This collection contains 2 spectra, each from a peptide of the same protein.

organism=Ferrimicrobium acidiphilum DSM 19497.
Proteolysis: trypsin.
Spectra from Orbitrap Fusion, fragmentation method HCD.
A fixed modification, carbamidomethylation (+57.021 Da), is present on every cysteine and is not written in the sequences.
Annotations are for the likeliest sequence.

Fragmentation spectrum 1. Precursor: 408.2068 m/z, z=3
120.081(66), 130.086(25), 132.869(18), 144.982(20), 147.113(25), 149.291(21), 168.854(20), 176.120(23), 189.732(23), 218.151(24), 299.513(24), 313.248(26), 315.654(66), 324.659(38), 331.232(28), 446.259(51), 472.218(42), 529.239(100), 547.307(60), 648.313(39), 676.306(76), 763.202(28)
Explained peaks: 147.113 [y(1) +K] | 218.151 [y(2) +A] | 331.232 [y(3) +I] | 446.259 [y(4) +D] | 547.307 [y(5) +T] | 472.218 [b(4)] | 529.239 [b(5) +G] | 676.306 [b(6) +F] | 130.086 [y(1)-NH3] | 648.313 [a(6)] | 120.081 [imm(F)]
Hits:
- ARQ(+0.98)N(+0.98)GFTDIAK [very high]

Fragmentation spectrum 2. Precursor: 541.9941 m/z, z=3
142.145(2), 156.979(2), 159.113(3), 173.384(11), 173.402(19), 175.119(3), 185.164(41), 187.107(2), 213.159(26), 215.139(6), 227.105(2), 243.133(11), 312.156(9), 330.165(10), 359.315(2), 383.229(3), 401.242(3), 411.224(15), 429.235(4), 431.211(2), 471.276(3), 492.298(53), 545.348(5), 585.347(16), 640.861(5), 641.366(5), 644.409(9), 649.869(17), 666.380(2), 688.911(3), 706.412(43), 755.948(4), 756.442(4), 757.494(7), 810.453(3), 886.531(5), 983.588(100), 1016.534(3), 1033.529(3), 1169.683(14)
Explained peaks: 175.119 [y(1) +R] | 644.409 [y(5)] | 757.494 [y(6) +I] | 886.531 [y(7) +E] | 983.588 [y(8) +P] | 492.298 [y(8)(2+)] | 1169.683 [y(10) +SV] | 585.347 [y(10)(2+)] | 649.869 [y(11)(2+) +E] | 706.412 [y(12)(2+) +I] | 471.276 [y(12)(3+)] | 755.948 [y(13)(2+) +V] | 213.159 [b(2) +IV] | 640.861 [y(11)-H2O(2+)] | 185.164 [a(2)] | 159.113 [SV-CO internal] | 187.107 [SV internal] | 215.139 [IE-CO internal] | 243.133 [IE internal] | 312.156 [IES-H2O internal] | 330.165 [IES internal] | 429.235 [VIES internal] | 641.366 [y(11)-H2O(2+)+i]
Hits:
- IVIESVPEIVELKR [very high]

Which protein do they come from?
3-hydroxybutyryl-CoA dehydrogenase (fadB23, A0A0D8FX34).

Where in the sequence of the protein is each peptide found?
ARQNGFTDIAK (40-50), IVIESVPEIVELKR (71-84).

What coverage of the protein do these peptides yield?
Residue count: 25 covered of 267 total (9%).